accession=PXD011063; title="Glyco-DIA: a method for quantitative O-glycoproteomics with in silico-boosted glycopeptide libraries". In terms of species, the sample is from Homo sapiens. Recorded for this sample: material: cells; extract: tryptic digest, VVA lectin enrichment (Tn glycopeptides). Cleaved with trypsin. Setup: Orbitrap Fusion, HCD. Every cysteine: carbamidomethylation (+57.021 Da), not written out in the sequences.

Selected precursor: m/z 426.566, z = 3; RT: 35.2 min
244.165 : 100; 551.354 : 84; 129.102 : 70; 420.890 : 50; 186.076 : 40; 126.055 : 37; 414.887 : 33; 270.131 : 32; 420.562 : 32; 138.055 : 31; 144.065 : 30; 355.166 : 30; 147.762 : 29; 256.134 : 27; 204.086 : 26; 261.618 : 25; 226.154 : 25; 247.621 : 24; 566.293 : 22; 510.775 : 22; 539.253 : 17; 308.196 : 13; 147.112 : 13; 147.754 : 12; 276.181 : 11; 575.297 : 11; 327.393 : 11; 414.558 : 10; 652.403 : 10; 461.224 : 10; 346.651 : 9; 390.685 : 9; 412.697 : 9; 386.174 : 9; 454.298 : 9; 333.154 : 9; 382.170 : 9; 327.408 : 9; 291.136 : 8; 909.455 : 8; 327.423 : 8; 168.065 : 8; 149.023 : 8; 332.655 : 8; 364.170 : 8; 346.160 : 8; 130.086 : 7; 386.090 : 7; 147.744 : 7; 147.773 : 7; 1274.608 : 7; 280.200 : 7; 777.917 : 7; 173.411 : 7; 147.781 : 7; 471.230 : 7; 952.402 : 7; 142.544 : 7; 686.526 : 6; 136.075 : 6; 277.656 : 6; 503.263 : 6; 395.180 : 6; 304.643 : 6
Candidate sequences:
1) KESGHSTPPLPK	0.99
Modified residues: none | Bonds covered: 9 of 11 | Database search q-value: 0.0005 | Protein: Neural proliferation differentiation and control protein 1 (NPDC1, Q9NQX5) | Taxon: Homo sapiens | Observed mass: 1276.676 Da
Annotated peaks:
244.165 : 100 "y(2)"; 551.354 : 84 "y(5)"; 129.102 : 70 "y(1)-H2O"; 420.890 : 50 "prec-NH3³⁺"; 186.076 : 40 "n/a"; 126.055 : 37 "n/a"; 414.887 : 33 "n/a"; 270.131 : 32 "b(5)²⁺"; 420.562 : 32 "prec-H2O³⁺"; 138.055 : 31 "n/a"; 144.065 : 30 "n/a"; 355.166 : 30 "b(7)-H2O²⁺"; 147.762 : 29 "n/a"; 256.134 : 27 "n/a"; 204.086 : 26 "n/a"; 261.618 : 25 "b(5)-NH3²⁺"; 226.154 : 25 "y(2)-H2O"; 247.621 : 24 "n/a"; 566.293 : 22 "b(11)²⁺"; 510.775 : 22 "y(10)²⁺"; 539.253 : 17 "b(5)"; 308.196 : 13 "int(PPL)"; 147.112 : 13 "y(1)"; 147.754 : 12 "n/a"; 276.181 : 11 "y(5)²⁺"; 575.297 : 11 "y(11)²⁺"; 327.393 : 11 "n/a"; 414.558 : 10 "n/a"; 652.403 : 10 "y(6)"; 461.224 : 10 "b(9)²⁺"; 346.651 : 9 "n/a"; 390.685 : 9 "n/a"; 412.697 : 9 "b(8)²⁺"; 386.174 : 9 "n/a"; 454.298 : 9 "y(4)"; 333.154 : 9 "n/a"; 382.170 : 9 "n/a"; 327.408 : 9 "n/a"; 291.136 : 8 "n/a"; 909.455 : 8 "n/a"; 327.423 : 8 "n/a"; 168.065 : 8 "n/a"; 149.023 : 8 "n/a"; 332.655 : 8 "n/a"; 364.170 : 8 "b(7)²⁺"; 346.160 : 8 "n/a"; 130.086 : 7 "y(1)-NH3"; 386.090 : 7 "n/a"; 147.744 : 7 "n/a"; 147.773 : 7 "n/a"; 1274.608 : 7 "n/a"; 280.200 : 7 "n/a"; 777.917 : 7 "n/a"; 173.411 : 7 "n/a"; 147.781 : 7 "n/a"; 471.230 : 7 "n/a"; 952.402 : 7 "n/a"; 142.544 : 7 "n/a"; 686.526 : 6 "n/a"; 136.075 : 6 "n/a"; 277.656 : 6 "n/a"; 503.263 : 6 "n/a"; 395.180 : 6 "n/a"; 304.643 : 6 "b(6)-H2O²⁺"